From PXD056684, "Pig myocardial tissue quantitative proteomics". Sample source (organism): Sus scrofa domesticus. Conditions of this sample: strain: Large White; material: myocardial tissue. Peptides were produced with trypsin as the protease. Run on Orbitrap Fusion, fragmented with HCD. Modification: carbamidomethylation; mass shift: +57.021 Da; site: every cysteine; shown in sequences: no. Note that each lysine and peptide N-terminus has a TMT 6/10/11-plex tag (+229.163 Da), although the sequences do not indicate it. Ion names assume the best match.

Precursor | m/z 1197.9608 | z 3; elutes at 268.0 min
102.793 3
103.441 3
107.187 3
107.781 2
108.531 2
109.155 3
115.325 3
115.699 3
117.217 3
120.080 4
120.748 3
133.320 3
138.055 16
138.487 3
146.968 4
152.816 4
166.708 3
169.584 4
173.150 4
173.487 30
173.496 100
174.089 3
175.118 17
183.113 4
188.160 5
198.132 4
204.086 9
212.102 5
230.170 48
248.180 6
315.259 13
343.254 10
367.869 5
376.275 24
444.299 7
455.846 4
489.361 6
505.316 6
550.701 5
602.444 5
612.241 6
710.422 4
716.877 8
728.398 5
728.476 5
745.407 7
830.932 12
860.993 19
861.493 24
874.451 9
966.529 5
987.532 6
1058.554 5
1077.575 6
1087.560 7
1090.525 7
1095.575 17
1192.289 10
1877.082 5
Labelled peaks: {"230.17": "whole tag", "861.49": "y16++ iso1", "860.99": "y16++", "175.12": "y1", "1095.58": "y20++", "315.26": "a1", "343.25": "b1", "1192.29": "parent-NH3+++", "874.45": "b5", "444.30": "b2", "745.41": "b4", "612.24": "internal PPCDAA", "987.53": "b6"}
Proposed peptides:
#1 ITWDELASSGLPPCDAAVNLAGENILNPLRR, probability 90%
Elemental formula: C154[13C]4H256N43[15N]O49S
Calculated monoisotopic mass: 3590.8718 Da
Precursor mass error: -3.1 ppm
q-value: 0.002
Neutral mass: 3590.861 Da
Order not shown by the fragments: W3-D4, A7-L11, P12-D15, A16-R30